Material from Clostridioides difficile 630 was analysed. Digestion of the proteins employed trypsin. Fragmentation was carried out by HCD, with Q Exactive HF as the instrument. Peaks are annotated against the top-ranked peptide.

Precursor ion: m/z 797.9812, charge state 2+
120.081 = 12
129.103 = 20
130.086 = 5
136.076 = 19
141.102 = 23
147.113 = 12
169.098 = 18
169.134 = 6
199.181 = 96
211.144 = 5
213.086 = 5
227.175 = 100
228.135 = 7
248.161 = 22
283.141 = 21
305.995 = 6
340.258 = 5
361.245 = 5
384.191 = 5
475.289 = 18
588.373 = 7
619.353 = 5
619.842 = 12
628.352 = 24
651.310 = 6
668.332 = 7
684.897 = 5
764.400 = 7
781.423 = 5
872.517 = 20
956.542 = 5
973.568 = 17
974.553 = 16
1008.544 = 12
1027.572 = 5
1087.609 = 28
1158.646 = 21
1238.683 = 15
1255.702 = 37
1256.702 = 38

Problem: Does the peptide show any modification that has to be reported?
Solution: No modifications to list.

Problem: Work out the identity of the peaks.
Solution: y1 147.113, y2 248.161, y3 361.245, y4 475.289, y5 588.373, y8 872.517, y9 973.568, y10 1087.609, y11 1158.646, y12 1255.702, y12^2 628.352, y13^2 684.897, b2 227.175, b3 340.258, y1-H2O 129.103, y1-NH3 130.086, y9-NH3 956.542, y12-NH3 1238.683, y12-H2O^2 619.353, y12-NH3^2 619.842, a2 199.181, int PA-CO 141.102, int PA 169.098, int LP 211.144, int NL 228.135, int PAN 283.141, int PANT 384.191, y12 iso1 1256.702

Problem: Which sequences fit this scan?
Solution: LILPANTGNLINLTK 99%